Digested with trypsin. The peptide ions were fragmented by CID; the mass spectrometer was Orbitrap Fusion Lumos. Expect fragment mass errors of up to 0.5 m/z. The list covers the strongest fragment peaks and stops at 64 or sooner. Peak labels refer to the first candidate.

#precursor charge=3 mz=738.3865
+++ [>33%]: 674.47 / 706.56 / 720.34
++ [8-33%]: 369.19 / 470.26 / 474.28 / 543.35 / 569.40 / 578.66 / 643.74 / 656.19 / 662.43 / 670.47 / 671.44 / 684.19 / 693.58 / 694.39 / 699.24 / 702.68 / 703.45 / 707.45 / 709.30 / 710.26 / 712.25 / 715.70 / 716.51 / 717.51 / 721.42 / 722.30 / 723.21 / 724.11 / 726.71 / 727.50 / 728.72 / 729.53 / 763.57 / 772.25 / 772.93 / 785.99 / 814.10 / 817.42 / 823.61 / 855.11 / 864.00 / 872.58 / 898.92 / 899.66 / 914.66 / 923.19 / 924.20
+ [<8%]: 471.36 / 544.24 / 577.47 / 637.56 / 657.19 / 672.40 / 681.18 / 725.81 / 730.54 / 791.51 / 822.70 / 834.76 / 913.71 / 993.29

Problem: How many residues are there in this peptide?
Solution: Residues: 16.

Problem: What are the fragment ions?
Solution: y3 at 369.19, y4 at 470.26, y4 13C at 471.36, y5 at 569.40, b7^2 at 577.47, y6 at 670.47, y6 13C at 671.44, y10^2 at 709.30, y7 at 817.42, y12^2 at 855.11, b12^2 at 872.58, b13^2 at 923.19, y14^2 at 993.29

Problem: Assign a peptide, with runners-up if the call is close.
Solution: EVFEQYK[TMT6plex]ENFTVTPPR
Estimated probability: 99%

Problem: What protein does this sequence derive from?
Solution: Photosystem II extrinsic protein U (psbU, Q31M07), residues 105 to 120.

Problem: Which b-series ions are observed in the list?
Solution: b7, b12 and b13.